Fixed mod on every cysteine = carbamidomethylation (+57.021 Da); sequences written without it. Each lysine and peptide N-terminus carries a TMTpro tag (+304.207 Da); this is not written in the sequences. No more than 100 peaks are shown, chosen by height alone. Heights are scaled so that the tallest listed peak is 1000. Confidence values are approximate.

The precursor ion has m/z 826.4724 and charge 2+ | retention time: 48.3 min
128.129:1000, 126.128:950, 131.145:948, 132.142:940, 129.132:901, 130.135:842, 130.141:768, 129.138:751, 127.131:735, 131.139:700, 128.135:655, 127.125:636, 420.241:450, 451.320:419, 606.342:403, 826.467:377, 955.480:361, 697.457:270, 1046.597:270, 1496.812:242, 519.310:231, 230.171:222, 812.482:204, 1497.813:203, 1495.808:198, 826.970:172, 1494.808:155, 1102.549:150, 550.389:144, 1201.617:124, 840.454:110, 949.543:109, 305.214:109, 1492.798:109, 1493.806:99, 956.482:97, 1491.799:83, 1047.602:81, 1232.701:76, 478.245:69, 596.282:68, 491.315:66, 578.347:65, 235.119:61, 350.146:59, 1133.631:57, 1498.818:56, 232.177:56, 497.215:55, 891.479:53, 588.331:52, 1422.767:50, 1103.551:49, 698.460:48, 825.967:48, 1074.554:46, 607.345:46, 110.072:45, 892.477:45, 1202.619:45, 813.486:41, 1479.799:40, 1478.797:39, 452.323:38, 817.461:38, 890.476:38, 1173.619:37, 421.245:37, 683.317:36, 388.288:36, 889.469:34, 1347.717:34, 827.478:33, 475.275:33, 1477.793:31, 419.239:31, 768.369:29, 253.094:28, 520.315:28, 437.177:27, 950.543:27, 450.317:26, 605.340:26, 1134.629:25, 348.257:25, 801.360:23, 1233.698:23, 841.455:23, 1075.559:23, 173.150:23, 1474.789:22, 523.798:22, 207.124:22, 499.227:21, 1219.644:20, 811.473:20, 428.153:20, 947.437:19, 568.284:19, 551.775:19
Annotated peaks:
- 110.072: imm(H)
- 126.128: tag reporter
- 127.125: tag reporter
- 127.131: tag reporter
- 128.129: tag reporter
- 128.135: tag reporter
- 129.132: tag reporter
- 129.138: tag reporter
- 130.135: tag reporter
- 130.141: tag reporter
- 131.139: tag reporter
- 131.145: tag reporter
- 132.142: tag reporter
- 207.124: int. PH-CO
- 235.119: int. PH
- 253.094: int. HD
- 305.214: cleaved tag
- 350.146: int. PHD
- 420.241: b1
- 421.245: b1 iso1
- 437.177: int. SPHD
- 451.320: y1
- 452.323: y1 iso1
- 475.275: y5(2+)
- 478.245: b6(2+)
- 491.315: a2
- 497.215: int. PHDF
- 499.227: int. HDFV
- 519.310: b2
- 520.315: b2 iso1
- 523.798: y6(2+)
- 550.389: y2
- 551.775: b7(2+)
- 578.347: a3
- 588.331: b3-H2O
- 596.282: int. PHDFV
- 606.342: b3
- 607.345: b3 iso1
- 697.457: y3
- 698.460: y3 iso1
- 812.482: y4
- 813.486: y4 iso1
- 817.461: precursor-H2O(2+)
- 826.467: precursor(2+)
- 826.970: precursor(2+) iso1
- 827.478: precursor(2+) iso2
- 840.454: b5
- 841.455: b5 iso1
- 949.543: y5
- 950.543: y5 iso1
- 955.480: b6
- 956.482: b6 iso1
- 1046.597: y6
- 1047.602: y6 iso1
- 1074.554: a7
- 1075.559: a7 iso1
- 1102.549: b7
- 1103.551: b7 iso1
- 1133.631: y7
- 1134.629: y7 iso1
- 1173.619: a8
- 1201.617: b8
- 1202.619: b8 iso1
- 1232.701: y8
- 1233.698: y8 iso1
Peptide candidates:
1. DVSPHDFVK (confident, 99%)
Intensity explained: 87% | Order not fixed by the main ion series: none

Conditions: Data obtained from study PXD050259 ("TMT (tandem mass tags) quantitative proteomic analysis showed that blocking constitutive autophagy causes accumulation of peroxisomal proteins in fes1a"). Taxon: Arabidopsis thaliana. Sample details: material: seedlings; medium: MS solid medium. Protease: trypsin. Instrument: Q Exactive HF (fragmentation by HCD).